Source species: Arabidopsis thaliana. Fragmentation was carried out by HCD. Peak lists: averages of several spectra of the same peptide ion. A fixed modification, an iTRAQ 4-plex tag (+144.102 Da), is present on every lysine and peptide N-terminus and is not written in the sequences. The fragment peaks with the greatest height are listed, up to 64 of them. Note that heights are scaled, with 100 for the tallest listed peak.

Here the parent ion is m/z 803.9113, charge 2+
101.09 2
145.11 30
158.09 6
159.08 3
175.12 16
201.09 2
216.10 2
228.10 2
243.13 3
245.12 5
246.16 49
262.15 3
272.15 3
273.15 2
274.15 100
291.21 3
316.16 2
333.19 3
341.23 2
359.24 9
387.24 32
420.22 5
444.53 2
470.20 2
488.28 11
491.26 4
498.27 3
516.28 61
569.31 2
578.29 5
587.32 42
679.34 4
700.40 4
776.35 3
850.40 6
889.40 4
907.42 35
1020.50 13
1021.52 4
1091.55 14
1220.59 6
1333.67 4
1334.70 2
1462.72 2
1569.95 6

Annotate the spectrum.
175.12: y1
262.15: y2
333.19: y3
420.22: y4
491.26: y5
578.29: y6
679.34: y7
850.40: y9
907.42: y10
1020.50: y11
1091.55: y12
1220.59: y13
1333.67: y14
274.15: b1
387.24: b2
516.28: b3
587.32: b4
700.40: b5
158.09: y1-NH3
245.12: y2-NH3
316.16: y3-NH3
776.35: y8-NH3
498.27: b3-H2O
569.31: b4-H2O
246.16: a1
359.24: a2
488.28: a3
159.08: int SA
201.09: int EA
216.10: int NT
243.13: int IE
145.11: whole tag
1021.52: y11+i
1334.70: y14+i

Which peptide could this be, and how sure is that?
EIEAIGGNTSASASR (prob. 99%)

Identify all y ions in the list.
y1, y2, y3, y4, y5, y6, y7, y9, y10, y11, y12, y13 and y14.

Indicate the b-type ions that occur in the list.
b1, b2, b3, b4 and b5.

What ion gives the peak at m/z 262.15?
m/z 262.15 corresponds to y2, i.e. the last 2 residues (SR), charge 1+.